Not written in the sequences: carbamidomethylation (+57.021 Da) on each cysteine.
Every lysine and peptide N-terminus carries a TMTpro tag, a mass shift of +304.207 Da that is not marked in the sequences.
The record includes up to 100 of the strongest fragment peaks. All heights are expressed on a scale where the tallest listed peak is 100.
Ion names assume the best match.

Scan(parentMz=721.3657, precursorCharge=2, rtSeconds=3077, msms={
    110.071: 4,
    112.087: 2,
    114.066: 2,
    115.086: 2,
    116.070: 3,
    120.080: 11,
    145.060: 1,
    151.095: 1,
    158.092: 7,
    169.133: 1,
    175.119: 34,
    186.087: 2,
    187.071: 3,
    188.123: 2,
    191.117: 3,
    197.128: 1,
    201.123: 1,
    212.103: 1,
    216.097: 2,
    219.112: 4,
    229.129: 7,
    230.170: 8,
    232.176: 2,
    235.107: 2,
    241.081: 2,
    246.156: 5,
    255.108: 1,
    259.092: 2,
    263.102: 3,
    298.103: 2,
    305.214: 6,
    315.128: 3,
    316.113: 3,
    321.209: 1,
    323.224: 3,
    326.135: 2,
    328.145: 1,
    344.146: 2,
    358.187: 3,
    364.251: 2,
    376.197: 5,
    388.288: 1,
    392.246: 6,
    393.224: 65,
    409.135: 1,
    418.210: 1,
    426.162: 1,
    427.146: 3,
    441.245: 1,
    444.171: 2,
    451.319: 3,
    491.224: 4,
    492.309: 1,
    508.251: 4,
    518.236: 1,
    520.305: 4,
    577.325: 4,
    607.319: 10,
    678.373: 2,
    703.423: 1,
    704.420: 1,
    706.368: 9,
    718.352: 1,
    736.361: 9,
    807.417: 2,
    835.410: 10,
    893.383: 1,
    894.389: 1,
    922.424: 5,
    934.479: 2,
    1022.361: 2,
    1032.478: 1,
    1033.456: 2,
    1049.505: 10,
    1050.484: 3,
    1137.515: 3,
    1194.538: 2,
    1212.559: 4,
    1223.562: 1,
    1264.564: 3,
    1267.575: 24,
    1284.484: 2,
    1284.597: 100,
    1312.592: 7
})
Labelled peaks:
y1	175.119
y2	246.156
y3	393.224
y4	508.251
y5	607.319
y6	736.361
y8	922.424
y9	1050.484
b1	392.246
b2	520.305
b3	577.325
b4	706.368
b5	835.410
b6	934.479
b7	1049.505
y1-NH3	158.092
y2-NH3	229.129
y3-NH3	376.197
y4-NH3	491.224
y6-H2O	718.352
y9-NH3	1033.456
b7-NH3	1032.478
a1	364.251
a2	492.309
a4	678.373
a5	807.417
internal-QG	186.087
internal-GE	187.071
internal-FA-CO	191.117
internal-FA	219.112
internal-DF-CO	235.107
internal-EE-H2O	241.081
internal-EE	259.092
internal-DF	263.102
internal-GEE-H2O	298.103
internal-QGE	315.128
internal-GEE	316.113
internal-EVD-H2O	326.135
internal-EVD	344.146
internal-QGEE	444.171
imm R-NH3	112.087
imm F	120.080
whole tag	305.214
Candidates: {"SQGEEVDFAR": "99%"}
Modified residues: only the fixed ones
Calculated monoisotopic mass: 1440.7170 Da
Error: -0.1 ppm
Matched intensity: 57%
Precursor neutral mass: 1440.717 Da
Stretches of unproven order: none

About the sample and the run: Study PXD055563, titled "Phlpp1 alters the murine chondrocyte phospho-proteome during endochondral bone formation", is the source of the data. The sample under study is from Mus musculus. Experimental condition: material: chondrocytes; extract: total protein (unenriched); fraction: 09. Proteins were proteolysed with trypsin. The mass spectrometer used for acquisition was Orbitrap Fusion Lumos.